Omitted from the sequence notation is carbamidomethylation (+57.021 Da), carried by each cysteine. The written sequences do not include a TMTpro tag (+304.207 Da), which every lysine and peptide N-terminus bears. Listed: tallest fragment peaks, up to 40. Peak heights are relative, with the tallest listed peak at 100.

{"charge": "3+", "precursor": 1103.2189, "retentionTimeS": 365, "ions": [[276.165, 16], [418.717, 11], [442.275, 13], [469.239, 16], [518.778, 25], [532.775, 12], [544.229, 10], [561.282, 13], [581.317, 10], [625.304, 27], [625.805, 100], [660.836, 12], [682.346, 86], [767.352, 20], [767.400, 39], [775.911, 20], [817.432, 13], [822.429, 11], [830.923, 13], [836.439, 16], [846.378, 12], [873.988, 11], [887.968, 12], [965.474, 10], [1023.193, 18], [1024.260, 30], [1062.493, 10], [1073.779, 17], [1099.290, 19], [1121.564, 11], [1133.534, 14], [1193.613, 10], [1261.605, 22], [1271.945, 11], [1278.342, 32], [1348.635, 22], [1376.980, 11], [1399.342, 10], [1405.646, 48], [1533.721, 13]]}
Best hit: HHQEEVGELLGQIQGSGAAQAQMQAETR
Conf.: confident, 99%
Calculated mass: 3306.6336 Da | Cleavages seen: 15 of 27 | Protein match: Neurofilament heavy polypeptide (NEFH, P12036) | Location: 233-260 | Measured neutral mass: 3306.635 Da | Order not fixed by the main ion series: H2-E4, L10-G11, Q12-I13, G17-A18, Q20-E26, T27-R28
Marked peaks:
mz,ion
625.805,b8(2+)
682.346,b9(2+)
1405.646,y14
767.400,b11(2+)
1348.635,y13
1261.605,y12
767.352,y15(2+)
276.165,y2
836.439,b4
1133.534,y10
442.275,b1
561.282,b7(2+)
1533.721,y15
532.775,b6(2+)
887.968,b13(2+)
846.378,y7-NH3
1121.564,b7
418.717,b4(2+)
822.429,b12-H2O(2+)
965.474,b5
1062.493,y9

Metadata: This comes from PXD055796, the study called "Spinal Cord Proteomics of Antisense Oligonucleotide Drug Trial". Species sampled: Homo sapiens. Sample details: run type: fraction series; material: spinal cord tissue; extract: high-pH reversed-phase peptide fraction; fraction: 62. The proteins had been digested by trypsin. Setup: Orbitrap Astral, HCD.